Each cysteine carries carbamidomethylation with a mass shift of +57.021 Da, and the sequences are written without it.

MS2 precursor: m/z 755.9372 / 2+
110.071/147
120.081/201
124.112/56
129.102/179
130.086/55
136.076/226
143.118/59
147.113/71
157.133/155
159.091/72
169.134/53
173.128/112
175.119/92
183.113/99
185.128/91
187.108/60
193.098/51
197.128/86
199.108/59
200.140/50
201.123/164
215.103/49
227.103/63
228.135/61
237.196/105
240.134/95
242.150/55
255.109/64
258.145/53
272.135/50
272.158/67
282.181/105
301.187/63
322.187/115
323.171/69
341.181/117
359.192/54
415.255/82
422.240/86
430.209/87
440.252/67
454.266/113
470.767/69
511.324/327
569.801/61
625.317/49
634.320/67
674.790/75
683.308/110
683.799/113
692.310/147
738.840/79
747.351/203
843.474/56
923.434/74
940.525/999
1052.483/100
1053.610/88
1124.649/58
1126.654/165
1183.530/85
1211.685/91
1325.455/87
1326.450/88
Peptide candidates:
1) VTVSALPGFQPLGPK (0.99)
Theoretical neutral mass: 1509.8555 Da
Error: +2.9 ppm
Share of listed intensity explained: 47%
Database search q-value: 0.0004
Assigned peaks: 147.113 y1; 301.187 y3; 511.324 y5; 843.474 y8; 422.240 y8++; 940.525 y9; 470.767 y9++; 1053.610 y10; 1124.649 y11; 1211.685 y12; 201.123 b2; 129.102 y1-H2O; 130.086 y1-NH3; 183.113 b2-H2O; 282.181 b3-H2O; 440.252 b5-H2O; 173.128 a2; 240.134 int VSA-H2O; 258.145 int VSA; 272.158 int SAL; 359.192 int TVSA; 430.209 int PGFQ; 120.081 imm F

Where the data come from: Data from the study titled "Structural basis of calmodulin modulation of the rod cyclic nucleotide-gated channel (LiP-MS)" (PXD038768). Sample: Bos taurus. Recorded for this sample: material: rod outer segment membranes. Proteolysis: trypsin. Spectra were acquired by HCD fragmentation; the instrument was Orbitrap Exploris 480.